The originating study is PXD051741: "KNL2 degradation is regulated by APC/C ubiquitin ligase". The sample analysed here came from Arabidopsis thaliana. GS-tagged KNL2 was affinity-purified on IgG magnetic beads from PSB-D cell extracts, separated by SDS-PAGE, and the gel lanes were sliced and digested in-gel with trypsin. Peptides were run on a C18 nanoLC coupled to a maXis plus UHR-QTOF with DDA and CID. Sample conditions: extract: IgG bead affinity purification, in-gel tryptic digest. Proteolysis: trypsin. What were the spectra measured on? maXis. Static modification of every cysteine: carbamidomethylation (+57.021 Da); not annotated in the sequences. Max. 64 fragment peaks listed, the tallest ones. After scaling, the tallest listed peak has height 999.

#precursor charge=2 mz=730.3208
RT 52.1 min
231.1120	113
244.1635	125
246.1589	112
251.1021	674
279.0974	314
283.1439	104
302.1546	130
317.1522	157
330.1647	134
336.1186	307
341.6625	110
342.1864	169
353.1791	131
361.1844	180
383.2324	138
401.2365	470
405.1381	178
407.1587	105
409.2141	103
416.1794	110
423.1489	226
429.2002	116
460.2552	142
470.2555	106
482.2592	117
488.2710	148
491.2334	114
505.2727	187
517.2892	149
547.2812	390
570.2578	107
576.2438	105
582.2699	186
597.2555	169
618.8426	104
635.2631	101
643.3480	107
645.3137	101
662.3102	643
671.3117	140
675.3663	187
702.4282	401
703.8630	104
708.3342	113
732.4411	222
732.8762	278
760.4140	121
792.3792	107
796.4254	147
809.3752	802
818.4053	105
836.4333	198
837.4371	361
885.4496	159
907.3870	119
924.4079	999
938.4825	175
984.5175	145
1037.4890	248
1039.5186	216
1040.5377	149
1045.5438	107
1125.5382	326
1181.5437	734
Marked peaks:
y2 +AR 246.1589
y3 +D 361.1844
y4 +V 460.2552
y5 +S 547.2812
y6 +D 662.3102
y7 +F 809.3752
y8 +D 924.4079
y9 +L 1037.4890
y11 +GS 1181.5437
b2 +DY 279.0974
b3 +G 336.1186
b4 +S 423.1489
y8-NH3 907.3870
y11-H2O++ 582.2699
b4-H2O 405.1381
a2 251.1021
Top hit: DYGSLDFDSVDAR - 99%
Formula: C62H90N16O25; Calculated monoisotopic mass: 1458.6263 Da; Precursor mass error: +0.5 ppm; Explained intensity: 45%; Backbone bonds with an ion: 10 of 12; Precursor neutral mass: 1458.627 Da; Order not shown by the fragments: D1-Y2, A12-R13